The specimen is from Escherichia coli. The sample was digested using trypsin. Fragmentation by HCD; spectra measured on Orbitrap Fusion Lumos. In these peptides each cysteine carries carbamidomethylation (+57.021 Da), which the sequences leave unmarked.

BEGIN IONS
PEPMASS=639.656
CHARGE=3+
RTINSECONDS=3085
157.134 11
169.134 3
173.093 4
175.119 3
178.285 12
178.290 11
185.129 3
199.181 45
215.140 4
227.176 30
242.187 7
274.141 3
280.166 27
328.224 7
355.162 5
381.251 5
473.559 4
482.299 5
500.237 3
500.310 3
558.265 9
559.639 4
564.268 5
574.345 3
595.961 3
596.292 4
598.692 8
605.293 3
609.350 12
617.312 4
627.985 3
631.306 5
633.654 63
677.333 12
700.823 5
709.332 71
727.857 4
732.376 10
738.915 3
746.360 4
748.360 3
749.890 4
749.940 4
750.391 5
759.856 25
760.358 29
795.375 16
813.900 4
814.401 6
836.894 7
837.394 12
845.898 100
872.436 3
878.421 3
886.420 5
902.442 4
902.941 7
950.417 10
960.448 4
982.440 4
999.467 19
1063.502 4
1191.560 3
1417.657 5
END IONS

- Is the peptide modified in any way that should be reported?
  Yes, namely oxidation on M11.

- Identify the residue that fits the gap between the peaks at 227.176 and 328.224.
  The difference is 101.048, which corresponds to threonine (T), residue mass 101.048.

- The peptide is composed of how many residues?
  The peptide has 17 residues.

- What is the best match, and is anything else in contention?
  {"LLTATPEQLGM[+15.9949]ESHFAR": "99%"}

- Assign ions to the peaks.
  y15 2+ 845.898, y12 2+ 709.332, parent-H2O 3+ 633.654, a2 199.181, b2 227.176, y13 2+ iso1 760.358, y13 2+ 759.856, y14 2+ 795.375, y12-CH4SO 2+ 677.333, y15-H2O 2+ iso1 837.394, y8 950.417, y15-H2O 2+ 836.894, y16 2+ iso1 902.941, b3 328.224, y15-CH4SO 2+ iso1 814.401, PEQ internal 355.162, y12 1417.657, b5-H2O 482.299, y12-NH3 2+ 700.823, y15 3+ 564.268, y8-CH4SO 886.420, b4-H2O 381.251, y13-CH4SO 2+ 727.857, y16 2+ 902.442, TA internal 173.093, y6 746.360, y9 1063.502, LT internal 215.140, y5 617.312, y15-CH4SO 2+ 813.900, TAT internal 274.141, b5 500.310, y10 1191.560, y1 175.119